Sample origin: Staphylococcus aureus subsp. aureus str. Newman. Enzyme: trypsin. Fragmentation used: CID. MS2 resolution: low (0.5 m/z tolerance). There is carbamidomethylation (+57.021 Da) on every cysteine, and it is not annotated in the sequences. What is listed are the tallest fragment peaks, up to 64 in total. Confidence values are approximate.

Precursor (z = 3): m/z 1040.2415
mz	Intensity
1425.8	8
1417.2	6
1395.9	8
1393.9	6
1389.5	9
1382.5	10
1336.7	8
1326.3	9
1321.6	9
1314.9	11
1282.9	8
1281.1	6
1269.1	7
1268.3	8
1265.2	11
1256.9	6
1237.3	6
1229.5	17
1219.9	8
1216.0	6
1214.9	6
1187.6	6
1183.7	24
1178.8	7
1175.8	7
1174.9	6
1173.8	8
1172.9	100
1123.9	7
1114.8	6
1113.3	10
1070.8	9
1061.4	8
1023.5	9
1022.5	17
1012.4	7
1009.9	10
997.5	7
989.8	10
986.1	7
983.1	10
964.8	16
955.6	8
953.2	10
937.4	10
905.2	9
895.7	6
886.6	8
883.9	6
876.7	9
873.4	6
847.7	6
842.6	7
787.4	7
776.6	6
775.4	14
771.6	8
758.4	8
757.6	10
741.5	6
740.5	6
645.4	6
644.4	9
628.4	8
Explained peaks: y8 = 937.4, y13 = 1395.9, y18^2 = 953.2, y19^2 +I = 1009.9, y23^2 = 1172.9, y24^2 +L = 1229.5, b7 = 775.4, b27^2 = 1382.5, b28^2 +S = 1425.8, b6-H2O = 644.4, b7-H2O = 757.6, b7 13C = 776.6
Interpretation: TYNIVALPGDGIGPEILNGSLSLLEIISNK(+8.01)
How sure: 0.60
Neutral mass: 3117.703 Da